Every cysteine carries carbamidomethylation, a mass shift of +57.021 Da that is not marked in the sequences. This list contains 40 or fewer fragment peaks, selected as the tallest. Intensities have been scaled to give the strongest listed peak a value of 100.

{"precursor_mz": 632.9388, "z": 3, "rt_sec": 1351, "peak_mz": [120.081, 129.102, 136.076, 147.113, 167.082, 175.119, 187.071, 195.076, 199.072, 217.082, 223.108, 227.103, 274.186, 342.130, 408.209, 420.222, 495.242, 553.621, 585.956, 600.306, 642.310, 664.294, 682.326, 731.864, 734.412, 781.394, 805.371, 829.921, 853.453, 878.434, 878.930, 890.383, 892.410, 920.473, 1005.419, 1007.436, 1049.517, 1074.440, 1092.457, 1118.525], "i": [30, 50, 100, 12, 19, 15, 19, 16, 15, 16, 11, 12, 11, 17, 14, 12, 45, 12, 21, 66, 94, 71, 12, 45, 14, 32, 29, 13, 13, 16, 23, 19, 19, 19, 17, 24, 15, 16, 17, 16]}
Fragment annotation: 120.081 F immonium, 129.102 y1-H2O, 136.076 Y immonium, 147.113 y1, 227.103 int PE, 342.130 int EDP, 408.209 y4, 420.222 b3, 495.242 y5, 642.310 y6, 664.294 b5, 805.371 y7, 890.383 b7, 892.410 y8, 1005.419 b8, 1007.436 y9, 1074.440 b9-H2O, 1092.457 b9
Candidate sequences:
1. KYQEDPEDSYFSSSSK, probability 90%
Mods: none
Chemical formula: C82H117N19O33
Calculated mass: 1895.8061 Da
Precursor error: -6.1 ppm
Share of listed intensity explained: 58%
Backbone bonds with an ion: 9 of 15
Organism: Mus musculus
Order not shown by the fragments: K1-Q3, E4-D5, P6-E7

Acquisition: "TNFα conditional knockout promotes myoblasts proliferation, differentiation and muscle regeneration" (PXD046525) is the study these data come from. This one is from Mus musculus. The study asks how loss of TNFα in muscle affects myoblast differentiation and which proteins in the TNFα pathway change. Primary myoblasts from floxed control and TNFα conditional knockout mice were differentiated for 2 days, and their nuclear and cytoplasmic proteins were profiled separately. Sample conditions: material: primary myoblasts; genotype: floxed control (Tnf flox); time: 2 days differentiation; extract: nuclear protein fraction. Digestion protease: trypsin. The mass spectrometer used was Orbitrap Exploris 480, with HCD as the fragmentation method.